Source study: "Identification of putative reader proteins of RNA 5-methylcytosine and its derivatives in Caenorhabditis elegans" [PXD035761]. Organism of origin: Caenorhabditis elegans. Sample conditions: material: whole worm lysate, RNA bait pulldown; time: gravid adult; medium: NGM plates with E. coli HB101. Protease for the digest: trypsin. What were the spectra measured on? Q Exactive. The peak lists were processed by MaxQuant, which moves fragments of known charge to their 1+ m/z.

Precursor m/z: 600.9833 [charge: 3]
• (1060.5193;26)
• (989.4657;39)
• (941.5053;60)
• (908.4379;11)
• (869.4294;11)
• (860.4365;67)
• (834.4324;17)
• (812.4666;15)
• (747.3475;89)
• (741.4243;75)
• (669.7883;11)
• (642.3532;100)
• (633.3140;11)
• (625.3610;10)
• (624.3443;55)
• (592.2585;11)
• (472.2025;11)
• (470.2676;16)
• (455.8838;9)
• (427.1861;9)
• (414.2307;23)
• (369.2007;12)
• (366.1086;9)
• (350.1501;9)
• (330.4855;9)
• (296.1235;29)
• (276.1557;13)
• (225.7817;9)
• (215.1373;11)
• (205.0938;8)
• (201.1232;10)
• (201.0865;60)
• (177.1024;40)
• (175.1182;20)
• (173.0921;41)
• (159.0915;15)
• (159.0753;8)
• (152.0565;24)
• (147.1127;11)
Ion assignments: 147.1127: y1 +K | 276.1557: y2 +E | 633.3140: y5 +DEL | 747.3475: y6 +N | 860.4365: y7 +I | 989.4657: y8 +E | 1060.5193: y9 +A | 470.2676: b4 | 642.3532: b6 +AT | 741.4243: b7 +V | 812.4666: b8 +A | 941.5053: b9 +E | 624.3443: b6-H2O | 173.0921: AT internal | 201.0865: EA internal | 201.1232: TV internal | 472.2025: EIND internal
Leading candidate: ARLEATVAEINDELEK
Confidence: almost certain, 99%
Modifications: none | Neutral mass: 1799.928 Da